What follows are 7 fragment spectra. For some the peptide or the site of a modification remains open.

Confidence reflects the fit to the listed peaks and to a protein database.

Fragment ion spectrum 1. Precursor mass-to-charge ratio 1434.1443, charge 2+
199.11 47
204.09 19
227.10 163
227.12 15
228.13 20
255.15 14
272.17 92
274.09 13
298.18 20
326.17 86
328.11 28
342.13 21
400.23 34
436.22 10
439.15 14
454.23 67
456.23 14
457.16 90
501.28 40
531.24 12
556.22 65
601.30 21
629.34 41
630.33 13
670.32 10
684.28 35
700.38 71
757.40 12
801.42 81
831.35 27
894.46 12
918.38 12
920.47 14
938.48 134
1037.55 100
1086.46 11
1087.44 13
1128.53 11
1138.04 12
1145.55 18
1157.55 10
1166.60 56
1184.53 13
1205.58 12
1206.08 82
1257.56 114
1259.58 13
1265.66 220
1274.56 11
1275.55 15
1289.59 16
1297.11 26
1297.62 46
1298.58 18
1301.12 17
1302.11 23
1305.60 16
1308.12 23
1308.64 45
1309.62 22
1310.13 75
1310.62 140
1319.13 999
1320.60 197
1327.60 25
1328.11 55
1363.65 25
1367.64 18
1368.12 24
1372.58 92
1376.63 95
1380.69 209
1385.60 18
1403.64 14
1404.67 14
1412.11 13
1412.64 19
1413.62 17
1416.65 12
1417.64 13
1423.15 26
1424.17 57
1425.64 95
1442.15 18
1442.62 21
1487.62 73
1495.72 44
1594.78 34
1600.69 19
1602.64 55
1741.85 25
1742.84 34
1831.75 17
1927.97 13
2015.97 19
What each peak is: no ion series assigned
Proposed peptide: no peptide assigned

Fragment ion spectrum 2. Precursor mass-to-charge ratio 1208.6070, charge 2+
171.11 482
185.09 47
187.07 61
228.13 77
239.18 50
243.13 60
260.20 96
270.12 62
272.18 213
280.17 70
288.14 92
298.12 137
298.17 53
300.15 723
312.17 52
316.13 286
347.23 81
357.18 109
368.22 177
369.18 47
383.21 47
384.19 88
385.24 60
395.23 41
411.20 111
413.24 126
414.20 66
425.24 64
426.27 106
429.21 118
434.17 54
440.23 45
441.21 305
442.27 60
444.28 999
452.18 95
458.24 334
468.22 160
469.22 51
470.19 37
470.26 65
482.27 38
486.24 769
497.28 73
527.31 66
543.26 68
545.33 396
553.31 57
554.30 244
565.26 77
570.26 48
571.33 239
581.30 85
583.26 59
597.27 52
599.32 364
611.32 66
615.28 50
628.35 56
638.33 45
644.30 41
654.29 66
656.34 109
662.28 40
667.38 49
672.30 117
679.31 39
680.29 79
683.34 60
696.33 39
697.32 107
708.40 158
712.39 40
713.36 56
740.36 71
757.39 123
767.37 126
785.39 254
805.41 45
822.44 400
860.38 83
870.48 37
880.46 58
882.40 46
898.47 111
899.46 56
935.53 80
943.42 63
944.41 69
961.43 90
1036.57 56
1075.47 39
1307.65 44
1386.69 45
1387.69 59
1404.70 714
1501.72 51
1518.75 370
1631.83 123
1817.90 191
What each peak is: 260.20 is y2, 347.23 is y3, 444.28 is y4, 545.33 is y5, 708.40 is y6, 822.44 is y7, 935.53 is y8, 1036.57 is y9, 1307.65 is y12, 1404.70 is y13, 1518.75 is y14, 1631.83 is y15, 1817.90 is y17, 171.11 is b2, 300.15 is b3, 486.24 is b4, 599.32 is b5, 656.34 is b6, 785.39 is b7, 898.47 is b8, 426.27 is y4-H2O, 805.41 is y7-NH3, 1386.69 is y13-H2O, 1387.69 is y13-NH3, 1501.72 is y14-NH3, 468.22 is b4-H2O, 638.33 is b6-H2O, 767.37 is b7-H2O, 880.46 is b8-H2O, 458.24 is a4, 571.33 is a5, 628.35 is a6, 757.39 is a7, 870.48 is a8, 185.09 is int(PS), 187.07 is int(GE), 228.13 is int(IN), 243.13 is int(LE), 280.17 is int(PSL-H2O), 288.14 is int(EW-CO), 298.12 is int(EW-H2O), 298.17 is int(PSL), 316.13 is int(EW), 357.18 is int(EIN), 411.20 is int(LEW-H2O), 413.24 is int(IGEI), 414.20 is int(GEIN), 429.21 is int(LEW), 470.19 is int(PD[-18.0106]SST)
Proposed peptide: GLEWIGEINPD[-18.0106]SSTINYTPSLK, 0.35 or GLEWIGEINPDS[-18.0106]STINYTPSLK, 0.25 or GLEWIGEINPDSS[-18.0106]TINYTPSLK, 0.25
Localization is not certain.

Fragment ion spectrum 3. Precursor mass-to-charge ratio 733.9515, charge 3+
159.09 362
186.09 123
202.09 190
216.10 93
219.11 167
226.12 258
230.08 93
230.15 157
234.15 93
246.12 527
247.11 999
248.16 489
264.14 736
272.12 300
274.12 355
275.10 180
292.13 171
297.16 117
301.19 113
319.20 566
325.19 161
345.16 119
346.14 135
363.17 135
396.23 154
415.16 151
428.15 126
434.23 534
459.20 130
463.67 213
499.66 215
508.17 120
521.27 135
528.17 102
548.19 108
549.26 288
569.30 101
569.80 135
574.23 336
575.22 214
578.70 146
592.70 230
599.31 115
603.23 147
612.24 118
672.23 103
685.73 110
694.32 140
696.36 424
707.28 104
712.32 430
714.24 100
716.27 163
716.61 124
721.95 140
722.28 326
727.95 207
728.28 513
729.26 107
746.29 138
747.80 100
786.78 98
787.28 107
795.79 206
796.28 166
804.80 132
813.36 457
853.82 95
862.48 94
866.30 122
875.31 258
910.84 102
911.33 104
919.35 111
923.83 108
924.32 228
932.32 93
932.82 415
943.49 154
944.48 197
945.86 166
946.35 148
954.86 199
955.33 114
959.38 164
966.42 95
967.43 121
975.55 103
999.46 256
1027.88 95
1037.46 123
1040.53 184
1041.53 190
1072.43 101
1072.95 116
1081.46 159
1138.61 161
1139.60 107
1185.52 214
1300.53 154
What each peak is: 248.16 is y2, 319.20 is y3, 434.23 is y4, 549.26 is y5, 712.32 is y6, 813.36 is y7, 747.80 is y13 2+, 804.80 is y14 2+, 919.35 is y16 2+, 954.86 is y17 2+, 292.13 is b2, 363.17 is b3, 230.15 is y2-H2O, 301.19 is y3-H2O, 853.82 is y15-NH3 2+, 910.84 is y16-NH3 2+, 945.86 is y17-H2O 2+, 946.35 is y17-NH3 2+, 1027.88 is y18-NH3 2+, 274.12 is b2-H2O, 275.10 is b2-NH3, 345.16 is b3-H2O, 346.14 is b3-NH3, 459.20 is b4-H2O, 574.23 is b5-H2O, 575.22 is b5-NH3, 264.14 is a2, 727.95 is precursor-H2O 3+, 728.28 is precursor-NH3 3+, 186.09 is int(AN), 230.08 is int(ND), 159.09 is immonium W
Proposed peptide: QYANDNGVDGEWTYDDATK + a calcium ion in place of two protons (+37.947 Da) (site open), 0.90

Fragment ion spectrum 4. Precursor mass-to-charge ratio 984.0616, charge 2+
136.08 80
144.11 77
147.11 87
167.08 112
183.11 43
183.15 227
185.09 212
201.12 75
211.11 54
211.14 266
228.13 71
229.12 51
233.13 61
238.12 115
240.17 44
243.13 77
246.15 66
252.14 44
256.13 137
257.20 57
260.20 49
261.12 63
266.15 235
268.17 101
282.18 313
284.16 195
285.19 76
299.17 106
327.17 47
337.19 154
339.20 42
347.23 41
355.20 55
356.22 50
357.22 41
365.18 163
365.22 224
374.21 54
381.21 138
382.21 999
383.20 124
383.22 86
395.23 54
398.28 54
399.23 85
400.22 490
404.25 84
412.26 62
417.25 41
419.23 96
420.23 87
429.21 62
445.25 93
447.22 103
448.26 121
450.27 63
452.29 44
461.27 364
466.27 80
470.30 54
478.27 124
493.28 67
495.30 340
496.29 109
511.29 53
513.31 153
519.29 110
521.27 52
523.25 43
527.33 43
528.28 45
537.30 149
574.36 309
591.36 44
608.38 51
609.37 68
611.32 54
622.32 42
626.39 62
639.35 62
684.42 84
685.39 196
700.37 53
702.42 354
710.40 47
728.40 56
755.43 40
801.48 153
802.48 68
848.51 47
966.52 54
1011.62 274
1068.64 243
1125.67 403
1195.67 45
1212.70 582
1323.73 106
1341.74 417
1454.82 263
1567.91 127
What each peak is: 147.11 is y1, 260.20 is y2, 347.23 is y3, 404.25 is y4, 461.27 is y5, 574.36 is y6, 702.42 is y7, 801.48 is y8, 1011.62 is y10, 1068.64 is y11, 1125.67 is y12, 1212.70 is y13, 1341.74 is y14, 1454.82 is y15, 1567.91 is y16, 229.12 is b2, 400.22 is b3, 513.31 is b4, 626.39 is b5, 755.43 is b6, 685.39 is y7-NH3, 1195.67 is y13-NH3, 1323.73 is y14-H2O, 211.11 is b2-H2O, 382.21 is b3-H2O, 383.20 is b3-NH3, 495.30 is b4-H2O, 608.38 is b5-H2O, 609.37 is b5-NH3, 201.12 is a2, 183.15 is int(PL-CO), 211.14 is int(PL), 228.13 is int(VQ), 243.13 is int(LE), 257.20 is int(K[+43.0058]L-CO), 268.17 is int(GPL), 285.19 is int(K[+43.0058]L), 299.17 is int(QLG), 356.22 is int(LLE), 398.28 is int(K[+43.0058]LL)
Proposed peptide: EVK[+43.0058]LLESGGPLVQLGGSLK, 0.90
Mods: carbamylation on K3; Elemental formula: C87H151N23O28; Bond coverage: 16 of 18; Stretches of unproven order: E1-V2, P10-L11

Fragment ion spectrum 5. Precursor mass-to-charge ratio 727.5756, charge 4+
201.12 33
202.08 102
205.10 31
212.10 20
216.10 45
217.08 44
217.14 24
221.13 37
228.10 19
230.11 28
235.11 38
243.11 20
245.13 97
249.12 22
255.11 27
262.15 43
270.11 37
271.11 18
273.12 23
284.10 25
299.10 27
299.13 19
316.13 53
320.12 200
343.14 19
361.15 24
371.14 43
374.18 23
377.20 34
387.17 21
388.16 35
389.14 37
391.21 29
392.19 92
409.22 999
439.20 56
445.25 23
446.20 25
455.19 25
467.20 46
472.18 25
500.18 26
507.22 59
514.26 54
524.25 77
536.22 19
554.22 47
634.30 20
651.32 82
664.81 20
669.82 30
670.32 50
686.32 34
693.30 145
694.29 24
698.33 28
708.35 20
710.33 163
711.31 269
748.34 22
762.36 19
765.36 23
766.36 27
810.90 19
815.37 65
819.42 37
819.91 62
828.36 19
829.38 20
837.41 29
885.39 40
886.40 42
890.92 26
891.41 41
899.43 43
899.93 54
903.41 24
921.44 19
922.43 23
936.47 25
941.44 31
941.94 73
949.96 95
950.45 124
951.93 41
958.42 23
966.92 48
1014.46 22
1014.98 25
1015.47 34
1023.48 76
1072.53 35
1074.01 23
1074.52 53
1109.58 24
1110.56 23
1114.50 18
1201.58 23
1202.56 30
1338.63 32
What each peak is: 377.20 is y3, 514.26 is y4, 651.32 is y5, 765.36 is y6, 1072.53 is y9, 1201.58 is y10, 1338.63 is y11, 669.82 is y11 2+, 819.42 is y14 2+, 899.43 is y15 2+, 949.96 is y16 2+, 1023.48 is y17 2+, 1074.01 is y18 2+, 202.08 is b2, 388.16 is b3, 249.12 is y4-NH3 2+, 634.30 is y5-NH3, 748.34 is y6-NH3, 374.18 is y6-H2O 2+, 885.39 is y7-NH3, 810.90 is y14-NH3 2+, 890.92 is y15-NH3 2+, 941.44 is y16-NH3 2+, 1014.98 is y17-NH3 2+, 371.14 is b3-NH3, 500.18 is b4-NH3, 819.91 is y14 2+ M+1, 886.40 is y7-NH3 M+1, 899.93 is y15 2+ M+1, 941.94 is y16-NH3 2+ M+1, 950.45 is y16 2+ M+1, 1074.52 is y18 2+ M+1
Proposed peptide: SNWEAGN[+0.9840]TFTC[+57.0215]SVLHEGLHNHHTEK with an M+1 precursor, 0.40 or SN[+0.9840]WEAGN[+0.9840]TFTC[+57.0215]SVLHEGLHNHHTEK, 0.25 or SN[+0.9840]WEAGNTFTC[+57.0215]SVLHEGLHNHHTEK with an M+1 precursor, 0.05
Either deamidation, or the instrument picked a heavier isotope.

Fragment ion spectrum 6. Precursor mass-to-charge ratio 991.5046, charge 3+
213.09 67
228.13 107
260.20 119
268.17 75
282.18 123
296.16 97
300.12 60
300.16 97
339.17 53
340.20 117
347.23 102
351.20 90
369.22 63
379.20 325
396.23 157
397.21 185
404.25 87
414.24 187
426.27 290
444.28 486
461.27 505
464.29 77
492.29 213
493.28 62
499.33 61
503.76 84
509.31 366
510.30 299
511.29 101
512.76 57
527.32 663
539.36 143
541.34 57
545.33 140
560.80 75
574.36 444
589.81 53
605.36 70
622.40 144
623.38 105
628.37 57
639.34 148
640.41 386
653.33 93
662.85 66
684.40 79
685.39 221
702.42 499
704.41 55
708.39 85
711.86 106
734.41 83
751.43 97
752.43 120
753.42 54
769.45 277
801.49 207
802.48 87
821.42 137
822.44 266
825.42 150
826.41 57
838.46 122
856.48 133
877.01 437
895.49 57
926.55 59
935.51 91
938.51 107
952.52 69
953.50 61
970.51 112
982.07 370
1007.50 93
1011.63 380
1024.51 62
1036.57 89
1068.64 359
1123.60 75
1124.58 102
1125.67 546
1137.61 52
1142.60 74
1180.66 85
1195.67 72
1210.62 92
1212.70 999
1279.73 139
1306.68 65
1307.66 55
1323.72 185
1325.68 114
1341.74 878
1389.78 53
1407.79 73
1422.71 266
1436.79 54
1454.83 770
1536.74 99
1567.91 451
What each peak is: 260.20 is y2, 347.23 is y3, 444.28 is y4, 545.33 is y5, 708.39 is y6, 822.44 is y7, 935.51 is y8, 1036.57 is y9, 1123.60 is y10, 1210.62 is y11, 1422.71 is y13, 711.86 is y13 2+, 825.42 is y15 2+, 1024.51 is b9, 512.76 is b9 2+, 1137.61 is b10, 426.27 is y4-H2O, 527.32 is y5-H2O, 1307.66 is y12-H2O, 821.42 is b8-NH3, 1007.50 is b9-NH3, 503.76 is b9-H2O 2+, 560.80 is b10-NH3 2+, 653.33 is b12-H2O 2+, 300.16 is int(GLE), 340.20 is int(PGK[+57.0215]), 639.34 is int(PGK[+57.0215]GLE)
Proposed peptide: QAPGK[+57.0215]GLEWIGEINPDSSTINYTPSLK, 0.55 or QAPGKGLE[+57.0215]WIGEINPDSSTINYTPSLK, 0.10
Localization is not certain.

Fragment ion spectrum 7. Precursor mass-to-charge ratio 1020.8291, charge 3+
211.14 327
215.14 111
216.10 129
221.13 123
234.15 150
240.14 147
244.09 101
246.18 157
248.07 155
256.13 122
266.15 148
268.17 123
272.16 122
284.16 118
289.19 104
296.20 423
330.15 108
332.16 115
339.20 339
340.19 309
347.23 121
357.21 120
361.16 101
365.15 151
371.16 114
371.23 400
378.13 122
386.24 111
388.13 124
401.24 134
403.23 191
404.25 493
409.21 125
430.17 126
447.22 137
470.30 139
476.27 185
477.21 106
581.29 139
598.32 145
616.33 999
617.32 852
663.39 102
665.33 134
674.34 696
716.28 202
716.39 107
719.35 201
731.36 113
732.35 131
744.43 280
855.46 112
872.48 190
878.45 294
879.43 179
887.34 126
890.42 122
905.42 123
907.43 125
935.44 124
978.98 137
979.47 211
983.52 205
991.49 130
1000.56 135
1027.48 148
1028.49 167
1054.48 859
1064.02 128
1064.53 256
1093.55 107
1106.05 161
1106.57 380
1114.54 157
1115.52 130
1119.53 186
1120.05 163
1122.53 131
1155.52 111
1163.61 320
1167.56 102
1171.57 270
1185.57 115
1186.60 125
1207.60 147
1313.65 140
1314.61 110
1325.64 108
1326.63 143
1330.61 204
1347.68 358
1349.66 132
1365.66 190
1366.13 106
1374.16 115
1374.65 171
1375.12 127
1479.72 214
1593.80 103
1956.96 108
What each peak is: 246.18 is y2, 347.23 is y3, 404.25 is y4, 616.33 is y6, 744.43 is y7, 872.48 is y8, 1000.56 is y9, 1163.61 is y10, 1365.66 is y11, 1479.72 is y12, 878.45 is y14 2+, 935.44 is y15 2+, 1956.96 is y16, 978.98 is y16 2+, 1064.02 is y18 2+, 1171.57 is y20 2+, 1330.61 is y23 2+, 1374.16 is y24 2+, 401.24 is b4, 719.35 is b7, 386.24 is y4-H2O, 598.32 is y6-H2O, 855.46 is y8-NH3, 983.52 is y9-NH3, 1347.68 is y11-H2O, 674.34 is y11-H2O 2+, 731.36 is y12-H2O 2+, 1119.53 is y19-NH3 2+, 296.20 is b3-H2O, 361.16 is int(ISC[+57.0215]), 365.15 is int(SNY), 371.16 is int(PDGT), 979.47 is y16 2+ M+1, 1064.53 is y18 2+ M+1
Proposed peptide: VTISC[+57.0215]SASQGISNYLNW[+15.9949]YQQKPDGTVK, 0.75

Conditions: Digest: trypsin. Measured on Q Exactive HF (HCD).